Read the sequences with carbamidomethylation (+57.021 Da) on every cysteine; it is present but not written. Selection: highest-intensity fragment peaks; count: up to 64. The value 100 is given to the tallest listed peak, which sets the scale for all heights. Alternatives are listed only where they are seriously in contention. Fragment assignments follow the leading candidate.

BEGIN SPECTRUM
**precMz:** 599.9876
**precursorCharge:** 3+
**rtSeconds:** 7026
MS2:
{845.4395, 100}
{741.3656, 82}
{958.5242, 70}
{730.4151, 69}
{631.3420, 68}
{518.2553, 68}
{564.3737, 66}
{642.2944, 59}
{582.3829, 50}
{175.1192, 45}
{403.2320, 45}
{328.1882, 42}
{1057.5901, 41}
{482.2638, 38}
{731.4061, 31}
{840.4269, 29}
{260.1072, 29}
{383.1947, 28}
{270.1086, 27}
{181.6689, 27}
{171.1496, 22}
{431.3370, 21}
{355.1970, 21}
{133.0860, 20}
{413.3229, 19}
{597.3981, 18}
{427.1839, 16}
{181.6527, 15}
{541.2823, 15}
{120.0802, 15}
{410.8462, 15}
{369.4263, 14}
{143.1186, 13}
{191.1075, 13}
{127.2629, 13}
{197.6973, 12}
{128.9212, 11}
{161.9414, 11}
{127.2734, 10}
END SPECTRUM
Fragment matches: y1 = 175.1192 | y3 = 403.2320 | y4 = 518.2553 | y5 = 631.3420 | y6 = 730.4151 | y7 = 845.4395 | y8 = 958.5242 | y9 = 1057.5901 | b2 = 260.1072 | b6 = 642.2944 | b7 = 741.3656 | b8 = 840.4269 | internal-PGD = 270.1086 | internal-DIV = 328.1882 | internal-PGDI = 383.1947 | internal-PGDIV = 482.2638
Ranking:
1. VCPGDIVVLDVLDLDR 99%
Chemical formula: C78H132N20O26S | Monoisotopic mass: 1796.9342 Da | Precursor mass error: +3.7 ppm | Bonds covered: 10 of 15 | Species: Mycobacterium tuberculosis | Measured neutral mass: 1796.941 Da

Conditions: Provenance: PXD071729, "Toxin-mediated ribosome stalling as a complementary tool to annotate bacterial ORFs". Organism of origin: Mycobacterium tuberculosis H37Rv. Proteins were cut into peptides with trypsin. Spectra were acquired on Orbitrap Eclipse.